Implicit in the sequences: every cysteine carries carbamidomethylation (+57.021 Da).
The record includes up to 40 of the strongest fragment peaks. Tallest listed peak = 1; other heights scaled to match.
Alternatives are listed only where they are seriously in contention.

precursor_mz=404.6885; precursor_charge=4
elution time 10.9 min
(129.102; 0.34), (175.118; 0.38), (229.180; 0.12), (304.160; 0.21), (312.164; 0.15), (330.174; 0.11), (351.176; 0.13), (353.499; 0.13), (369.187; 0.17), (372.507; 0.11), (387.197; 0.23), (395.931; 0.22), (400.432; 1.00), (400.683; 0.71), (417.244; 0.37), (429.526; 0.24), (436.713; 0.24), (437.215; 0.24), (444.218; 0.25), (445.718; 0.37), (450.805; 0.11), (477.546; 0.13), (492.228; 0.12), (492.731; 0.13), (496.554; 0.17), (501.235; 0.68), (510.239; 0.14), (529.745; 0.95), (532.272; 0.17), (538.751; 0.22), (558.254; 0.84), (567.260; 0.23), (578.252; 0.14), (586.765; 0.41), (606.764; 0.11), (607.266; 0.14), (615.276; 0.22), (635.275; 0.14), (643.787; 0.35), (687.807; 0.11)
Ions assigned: no ion series assigned
Proposed sequence: unidentified
Measured neutral mass: 1614.725 Da

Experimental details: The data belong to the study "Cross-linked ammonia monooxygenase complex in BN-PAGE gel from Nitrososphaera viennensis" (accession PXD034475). The material is from Nitrososphaera viennensis EN76. Protease: trypsin. Acquisition details: instrument Q Exactive HF, fragmentation HCD.